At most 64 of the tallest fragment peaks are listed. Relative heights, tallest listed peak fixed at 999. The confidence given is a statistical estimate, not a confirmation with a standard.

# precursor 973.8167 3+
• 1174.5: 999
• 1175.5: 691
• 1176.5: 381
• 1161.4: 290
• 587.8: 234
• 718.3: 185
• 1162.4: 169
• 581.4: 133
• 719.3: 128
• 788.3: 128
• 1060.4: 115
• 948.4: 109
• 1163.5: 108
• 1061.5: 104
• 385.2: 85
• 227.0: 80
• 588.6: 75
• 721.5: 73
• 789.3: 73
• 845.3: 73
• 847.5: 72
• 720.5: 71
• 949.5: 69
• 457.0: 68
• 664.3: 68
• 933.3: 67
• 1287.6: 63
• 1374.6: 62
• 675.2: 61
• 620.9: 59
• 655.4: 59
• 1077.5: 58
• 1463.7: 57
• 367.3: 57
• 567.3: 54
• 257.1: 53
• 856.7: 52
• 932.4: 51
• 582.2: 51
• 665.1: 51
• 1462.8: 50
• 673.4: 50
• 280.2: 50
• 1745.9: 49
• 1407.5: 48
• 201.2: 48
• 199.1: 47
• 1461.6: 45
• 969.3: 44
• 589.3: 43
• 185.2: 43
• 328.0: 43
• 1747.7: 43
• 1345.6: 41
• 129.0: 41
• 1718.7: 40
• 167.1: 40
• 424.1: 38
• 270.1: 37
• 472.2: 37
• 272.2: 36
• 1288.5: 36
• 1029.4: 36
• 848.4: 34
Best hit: RN[+0.9840]SQTSLGSQTPSLSSLPETEPLTTMR
Confidence in the match: moderate
Also possible: RNSQ[+0.9840]TSLGSQTPSLSSLPETEPLTTMR - very low
Localization is not certain.
Source protein: acetyl-CoA carboxylase (LOC108715603, A0A1L8HZX3); Neutral mass: 2918.428 Da
Ion assignments for the leading candidate: 129.0: a1; 272.2: b2; 424.1: y7²⁺; 581.4: b11²⁺; 587.8: y10²⁺; 664.3: b13-H2O²⁺; 673.4: b13²⁺; 675.2: b6; 718.3: y6; 788.3: b7; 789.3: b7 M+1; 845.3: b8; 847.5: y7; 848.4: y7 M+1; 932.4: b9; 948.4: y8; 949.5: y8 M+1; 1060.4: b10; 1077.5: y9; 1161.4: b11; 1162.4: b11 M+1; 1174.5: y10; 1175.5: y10 M+1; 1287.6: y11; 1288.5: y11 M+1; 1345.6: b13; 1374.6: y12; 1461.6: y13; 1462.8: y13 M+1; 1745.9: b17

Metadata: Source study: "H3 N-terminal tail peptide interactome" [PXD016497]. The sample was prepared from Xenopus laevis. Experimental condition: material: egg extract; extract: biotinylated H3.3 N-terminal tail peptide pull-down, streptavidin beads. Protease used: trypsin. The instrument in this experiment was Orbitrap Fusion; ions were fragmented by HCD. Fragment m/z values are accurate only to about 0.5.